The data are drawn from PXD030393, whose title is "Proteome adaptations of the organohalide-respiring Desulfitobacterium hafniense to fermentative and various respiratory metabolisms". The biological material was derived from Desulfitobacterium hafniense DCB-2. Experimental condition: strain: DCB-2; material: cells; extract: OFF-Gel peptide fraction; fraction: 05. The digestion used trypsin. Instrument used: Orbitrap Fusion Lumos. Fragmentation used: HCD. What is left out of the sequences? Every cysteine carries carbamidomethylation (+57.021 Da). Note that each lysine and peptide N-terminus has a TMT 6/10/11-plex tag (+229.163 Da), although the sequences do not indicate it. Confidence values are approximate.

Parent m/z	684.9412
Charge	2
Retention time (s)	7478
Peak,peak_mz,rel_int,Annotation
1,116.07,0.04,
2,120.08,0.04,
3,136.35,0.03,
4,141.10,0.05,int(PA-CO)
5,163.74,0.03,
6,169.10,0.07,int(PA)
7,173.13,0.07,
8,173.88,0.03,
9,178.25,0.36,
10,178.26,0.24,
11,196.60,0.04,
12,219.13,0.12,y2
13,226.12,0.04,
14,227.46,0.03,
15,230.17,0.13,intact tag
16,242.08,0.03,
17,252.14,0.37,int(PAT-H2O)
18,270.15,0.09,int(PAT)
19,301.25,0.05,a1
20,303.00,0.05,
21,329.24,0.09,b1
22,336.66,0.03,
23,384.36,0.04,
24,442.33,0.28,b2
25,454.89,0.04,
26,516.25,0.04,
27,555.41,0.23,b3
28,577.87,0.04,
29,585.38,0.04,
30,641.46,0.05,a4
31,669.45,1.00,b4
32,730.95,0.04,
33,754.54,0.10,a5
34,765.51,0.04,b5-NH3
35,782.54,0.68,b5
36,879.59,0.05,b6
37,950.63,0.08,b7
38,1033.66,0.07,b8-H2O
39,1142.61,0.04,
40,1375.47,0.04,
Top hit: VIINLPATVSL - 0.99
Mods: only the fixed ones
Chemical formula: C61[13C]4H114N13[15N]O17
Monoisotopic mass: 1367.8591 Da
Backbone bonds with an ion: 8 of 10
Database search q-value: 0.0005
Taxon: Desulfitobacterium hafniense
Measured neutral mass: 1367.868 Da
Residues whose order the peaks leave open: T8-V9, S10-L11